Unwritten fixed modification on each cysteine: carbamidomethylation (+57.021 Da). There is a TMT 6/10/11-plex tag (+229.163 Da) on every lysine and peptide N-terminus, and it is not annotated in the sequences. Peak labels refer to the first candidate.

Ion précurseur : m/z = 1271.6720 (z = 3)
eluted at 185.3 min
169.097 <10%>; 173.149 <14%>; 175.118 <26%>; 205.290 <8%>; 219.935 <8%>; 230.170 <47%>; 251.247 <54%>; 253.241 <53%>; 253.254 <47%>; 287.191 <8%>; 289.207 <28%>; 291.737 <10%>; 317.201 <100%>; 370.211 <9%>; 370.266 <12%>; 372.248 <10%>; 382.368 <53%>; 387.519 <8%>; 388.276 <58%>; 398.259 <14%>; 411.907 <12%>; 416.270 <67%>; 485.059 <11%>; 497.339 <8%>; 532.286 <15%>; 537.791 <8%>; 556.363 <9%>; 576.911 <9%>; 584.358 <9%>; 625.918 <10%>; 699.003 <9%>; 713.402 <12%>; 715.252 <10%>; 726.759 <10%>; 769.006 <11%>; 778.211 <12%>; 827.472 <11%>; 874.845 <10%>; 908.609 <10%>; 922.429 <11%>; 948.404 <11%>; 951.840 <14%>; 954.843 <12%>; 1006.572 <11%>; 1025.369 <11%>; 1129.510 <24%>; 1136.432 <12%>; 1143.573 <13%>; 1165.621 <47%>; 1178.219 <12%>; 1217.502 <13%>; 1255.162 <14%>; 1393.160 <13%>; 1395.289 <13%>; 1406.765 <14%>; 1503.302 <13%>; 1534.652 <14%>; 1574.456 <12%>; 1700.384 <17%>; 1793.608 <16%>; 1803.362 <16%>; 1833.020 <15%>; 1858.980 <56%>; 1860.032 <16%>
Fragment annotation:
ion	m/z
y1	175.12
intact tag	230.17
a1	289.21
b1	317.20
a2	388.28
b2-18	398.26
b2	416.27
y4-17	532.29
a4	556.36
b4	584.36
b5	713.40
b9	1129.51
y10	1165.62
y12	1406.77
Suggested sequence: SVPAEGEDDIESNLLRPAGVQLQPATFTVNLFR (90%)
Theoretical neutral mass: 3811.9948 Da
Cleavages seen: 8 of 32
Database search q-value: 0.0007
Protein match: C2 domain-containing protein (MGAL_10B020793, A0A8B6DMF0)
Organism: Mytilus galloprovincialis
Order not shown by the fragments: P3-A4, G6-D9, I10-Q21, L22-Q23, P24-F32

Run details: Taxonomy: Mytilus galloprovincialis. The sample: material: oocytes; multiplexed conditions: seawater control, DMSO 1.5 M, ethylene glycol 1.5 M, each cryoprotectant with flash freezing or monitored slow freezing; fraction: 5. Enzyme used for proteolysis: trypsin. MS instrument: LTQ Orbitrap Elite.